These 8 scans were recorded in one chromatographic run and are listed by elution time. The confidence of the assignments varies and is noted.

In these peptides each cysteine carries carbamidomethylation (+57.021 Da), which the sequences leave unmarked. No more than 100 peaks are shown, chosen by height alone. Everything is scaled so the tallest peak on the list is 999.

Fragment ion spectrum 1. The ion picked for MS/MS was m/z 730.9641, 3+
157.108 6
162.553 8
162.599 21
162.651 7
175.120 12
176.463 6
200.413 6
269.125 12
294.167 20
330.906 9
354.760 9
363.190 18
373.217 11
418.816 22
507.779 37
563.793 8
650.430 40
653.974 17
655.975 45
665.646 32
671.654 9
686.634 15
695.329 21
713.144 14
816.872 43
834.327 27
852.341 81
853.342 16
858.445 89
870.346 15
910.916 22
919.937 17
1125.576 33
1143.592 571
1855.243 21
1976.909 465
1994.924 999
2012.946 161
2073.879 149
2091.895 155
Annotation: 175.120: y1; 858.445: y8; 507.779: y9 2+; 1143.592: y10; 695.329: y12 2+; 294.167: b2; 157.108: y1-H2O; 1125.576: y10-H2O; 563.793: y10-NH3 2+; 816.872: y15-H3PO4 2+; 363.190: b3-H3PO4; 269.125: b5-H3PO4 2+
Rank 1: RHS[+79.9663]SSS[+79.9663]MDERPSPSPFAR
How sure: 0.30
Lower-ranked matches: RHS[+79.9663]S[+79.9663]SSMDERPSPSPFAR (0.30); RHS[+79.9663]SS[+79.9663]SMDERPSPSPFAR (0.20); something unlisted (0.20)
The site of the modification is ambiguous.

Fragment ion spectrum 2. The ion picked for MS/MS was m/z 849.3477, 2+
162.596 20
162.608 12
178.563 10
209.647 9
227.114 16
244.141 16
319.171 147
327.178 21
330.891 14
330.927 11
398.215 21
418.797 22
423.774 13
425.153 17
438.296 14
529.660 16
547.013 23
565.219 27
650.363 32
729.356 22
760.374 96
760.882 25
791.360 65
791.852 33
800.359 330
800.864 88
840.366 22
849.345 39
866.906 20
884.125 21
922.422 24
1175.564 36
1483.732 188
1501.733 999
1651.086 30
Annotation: 319.171: y3; 922.422: y10; 244.141: b2; 425.153: b3; 1175.564: y13-H3PO4; 227.114: b2-NH3; 327.178: b3-H3PO4; 398.215: b4-H3PO4; 565.219: b5-H3PO4; 800.359: precursor-H3PO4 2+; 849.345: precursor 2+; 800.864: precursor-H3PO4 2+ isotope
Rank 1: SRT[+79.9663]AS[+79.9663]LTSGGSVDGSR
How sure: 0.80
Lower-ranked matches: S[+79.9663]RTAS[+79.9663]LTSGGSVDGSR (0.05); something unlisted (0.15)
The site of the modification is ambiguous.

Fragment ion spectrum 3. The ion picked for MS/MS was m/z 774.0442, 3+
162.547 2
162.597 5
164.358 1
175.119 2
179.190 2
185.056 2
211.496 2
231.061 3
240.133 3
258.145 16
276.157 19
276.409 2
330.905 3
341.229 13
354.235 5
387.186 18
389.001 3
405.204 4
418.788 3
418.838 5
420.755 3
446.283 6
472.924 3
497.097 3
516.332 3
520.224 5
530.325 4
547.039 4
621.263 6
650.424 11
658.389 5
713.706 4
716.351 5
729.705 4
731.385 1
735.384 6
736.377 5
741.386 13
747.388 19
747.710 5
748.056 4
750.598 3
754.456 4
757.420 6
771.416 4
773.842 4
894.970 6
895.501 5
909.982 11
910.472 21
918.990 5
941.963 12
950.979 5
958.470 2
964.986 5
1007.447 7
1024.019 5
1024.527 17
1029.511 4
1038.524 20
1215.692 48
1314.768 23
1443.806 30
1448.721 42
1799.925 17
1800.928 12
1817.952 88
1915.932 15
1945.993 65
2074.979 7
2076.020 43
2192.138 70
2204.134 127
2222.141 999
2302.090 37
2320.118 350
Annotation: 276.157: y2; 405.204: y3; 520.224: y4; 621.263: y5; 1007.447: y9; 341.229: b3; 354.235: b6 2+; 1915.932: b18; 958.470: b18 2+; 258.145: y2-H2O; 387.186: y3-H2O; 1215.692: b12-H3PO4; 1314.768: b13-H3PO4; 1443.806: b14-H3PO4; 1817.952: b18-H3PO4; 2076.020: b20-H3PO4; 1038.524: b20-H3PO4 2+; 741.386: precursor-H3PO4 3+; 2320.118: precursor
Rank 1: IARPIRPS[+79.9663]PASSVESATDEEK
How sure: 0.40
Lower-ranked matches: IARPIRPSPASS[+79.9663]VESATDEEK (0.20); IARPIRPSPAS[+79.9663]SVESATDEEK (0.15); IARPIRPSPASSVES[+79.9663]ATDEEK (0.05)
The site of the modification is ambiguous.

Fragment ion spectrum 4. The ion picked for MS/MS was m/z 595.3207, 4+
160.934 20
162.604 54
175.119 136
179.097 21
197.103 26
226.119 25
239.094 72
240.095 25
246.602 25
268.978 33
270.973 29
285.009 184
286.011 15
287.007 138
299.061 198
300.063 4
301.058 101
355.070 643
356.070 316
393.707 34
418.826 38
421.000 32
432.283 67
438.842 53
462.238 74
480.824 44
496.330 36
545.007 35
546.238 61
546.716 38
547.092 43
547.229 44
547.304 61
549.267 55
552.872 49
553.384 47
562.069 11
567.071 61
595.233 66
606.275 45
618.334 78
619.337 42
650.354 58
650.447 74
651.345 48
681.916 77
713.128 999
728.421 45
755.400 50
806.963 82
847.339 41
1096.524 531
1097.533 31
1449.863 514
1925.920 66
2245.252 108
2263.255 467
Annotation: 175.119: y1; 432.283: y7 2+; 496.330: y8 2+; 552.872: y9 2+; 681.916: y11 2+; 1449.863: y12; 806.963: y13 2+
Rank 1: QASKT[+79.9663]GLYSEELKPRPPLKR
How sure: 0.50
Lower-ranked matches: QAS[+79.9663]KTGLYSEELKPRPPLKR (0.40)
The site of the modification is ambiguous.

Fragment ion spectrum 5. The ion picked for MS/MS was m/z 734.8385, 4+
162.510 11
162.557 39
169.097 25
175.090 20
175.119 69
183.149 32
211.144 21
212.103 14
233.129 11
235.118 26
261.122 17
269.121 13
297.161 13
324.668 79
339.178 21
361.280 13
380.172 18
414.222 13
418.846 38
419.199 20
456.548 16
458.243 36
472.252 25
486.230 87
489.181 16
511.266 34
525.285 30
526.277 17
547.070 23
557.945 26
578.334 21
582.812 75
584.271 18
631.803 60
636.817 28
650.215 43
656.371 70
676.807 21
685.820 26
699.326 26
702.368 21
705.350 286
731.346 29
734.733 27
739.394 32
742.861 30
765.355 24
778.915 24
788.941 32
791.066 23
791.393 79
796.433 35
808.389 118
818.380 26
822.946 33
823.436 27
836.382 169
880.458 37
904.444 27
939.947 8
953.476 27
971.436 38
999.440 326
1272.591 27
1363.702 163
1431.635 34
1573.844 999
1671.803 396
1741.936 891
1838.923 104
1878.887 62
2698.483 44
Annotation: 175.119: y1; 235.118: b2; 511.266: b4; 324.668: b5 2+; 705.350: b6; 836.382: b7; 999.440: b8; 584.271: b10 2+; 472.252: y4-H3PO4; 656.371: y6-H3PO4; 631.803: y11-H3PO4 2+; 731.346: y13-H3PO4 2+; 1671.803: y15-H3PO4; 380.172: b3-H2O; 818.380: b7-H2O; 808.389: a7; 699.326: internal PYIHGM
Rank 1: HPYIHGMYPAPLAQPERGS[+79.9663]LAS[+79.9663]LDR
How sure: 0.99
Modified residues: phosphorylation on S19 and phosphorylation on S22 | Theoretical neutral mass: 2935.3242 Da | Share of listed intensity explained: 33%

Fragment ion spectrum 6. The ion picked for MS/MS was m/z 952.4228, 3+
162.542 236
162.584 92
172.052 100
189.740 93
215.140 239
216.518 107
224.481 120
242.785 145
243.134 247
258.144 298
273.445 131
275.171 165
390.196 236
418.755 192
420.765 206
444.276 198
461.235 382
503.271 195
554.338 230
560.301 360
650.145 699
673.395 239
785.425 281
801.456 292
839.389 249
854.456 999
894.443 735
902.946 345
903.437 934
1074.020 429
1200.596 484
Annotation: 275.171: y2; 390.196: y3; 461.235: y4; 560.301: y5; 673.395: y6; 801.456: y7; 243.134: b2; 258.144: y2-NH3; 215.140: a2
Rank 1: IEGDVALDQHSIS[+79.9663]S[+79.9663]AENQQIVADQK
How sure: 0.35
Lower-ranked matches: IEGDVALDQHS[+79.9663]ISS[+79.9663]AENQQIVADQK (0.30); IEGDVALDQHS[+79.9663]IS[+79.9663]SAENQQIVADQK (0.25)
The site of the modification is ambiguous.

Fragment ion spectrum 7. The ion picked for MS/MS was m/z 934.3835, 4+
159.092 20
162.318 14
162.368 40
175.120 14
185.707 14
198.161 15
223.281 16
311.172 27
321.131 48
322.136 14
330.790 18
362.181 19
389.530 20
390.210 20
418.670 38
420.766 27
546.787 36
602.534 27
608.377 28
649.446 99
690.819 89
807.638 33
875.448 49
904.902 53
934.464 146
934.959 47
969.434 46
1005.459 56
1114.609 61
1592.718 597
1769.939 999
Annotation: 175.120: y1; 875.448: y7; 690.819: y11 2+; 1592.718: y13; 904.902: y15 2+; 969.434: y16 2+; 159.092: immonium W
Rank 1: AAAGQS[+79.9663]VSVSVDDGGDDWETDPDFENDVSEKEQR
How sure: 0.20
Lower-ranked matches: AAAGQSVS[+79.9663]VSVDDGGDDWETDPDFENDVSEKEQR (0.20); AAAGQSVSVS[+79.9663]VDDGGDDWETDPDFENDVSEKEQR (0.15); something unlisted (0.45)
The site of the modification is ambiguous.

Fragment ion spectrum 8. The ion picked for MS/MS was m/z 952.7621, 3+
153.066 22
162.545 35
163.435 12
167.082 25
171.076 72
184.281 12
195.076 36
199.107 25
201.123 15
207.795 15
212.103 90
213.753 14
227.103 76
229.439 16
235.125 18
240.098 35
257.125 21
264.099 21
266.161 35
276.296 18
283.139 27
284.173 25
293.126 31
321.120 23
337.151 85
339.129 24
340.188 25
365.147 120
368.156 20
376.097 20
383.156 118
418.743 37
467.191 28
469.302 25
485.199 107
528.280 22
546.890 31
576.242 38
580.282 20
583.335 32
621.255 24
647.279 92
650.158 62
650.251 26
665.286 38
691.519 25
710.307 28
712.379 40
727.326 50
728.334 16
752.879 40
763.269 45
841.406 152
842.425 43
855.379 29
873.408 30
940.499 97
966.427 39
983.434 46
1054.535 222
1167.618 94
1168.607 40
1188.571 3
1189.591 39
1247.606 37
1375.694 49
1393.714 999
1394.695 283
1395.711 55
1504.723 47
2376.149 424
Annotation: 284.173: y2; 583.335: y4; 712.379: y5; 940.499: y7; 1054.535: y8; 1167.618: y9; 1393.714: y11; 2376.149: y20; 1188.571: y20 2+; 763.269: b7; 266.161: y2-H2O; 1375.694: y11-H2O; 752.879: y12-NH3 2+; 195.076: b2-H2O; 383.156: b4-H3PO4; 665.286: b7-H3PO4; 199.107: internal PE-CO; 212.103: internal PN; 227.103: internal PE; 257.125: internal QQ; 283.139: internal PNA; 340.188: internal PEI; 485.199: internal PNASD
Rank 1: [-17.0265]-QTST[+79.9663]PNASDLEQQPEINVEEWLHK
How sure: 0.35
Lower-ranked matches: [-17.0265]-QT[+79.9663]STPNASDLEQQPEINVEEWLHK (0.35); [-17.0265]-QTS[+79.9663]TPNASDLEQQPEINVEEWLHK (0.15)
The site of the modification is ambiguous.

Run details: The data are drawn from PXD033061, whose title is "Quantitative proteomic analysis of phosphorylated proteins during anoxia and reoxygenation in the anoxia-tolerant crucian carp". The sample originates from Carassius carassius. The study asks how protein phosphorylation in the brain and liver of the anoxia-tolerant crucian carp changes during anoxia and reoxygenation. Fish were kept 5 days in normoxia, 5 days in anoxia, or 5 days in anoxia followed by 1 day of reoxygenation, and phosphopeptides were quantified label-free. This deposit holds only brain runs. The sample: material: brain; extract: phosphopeptides (TiO2 enrichment). Digestion of the proteins employed trypsin. Instrument: Q Exactive.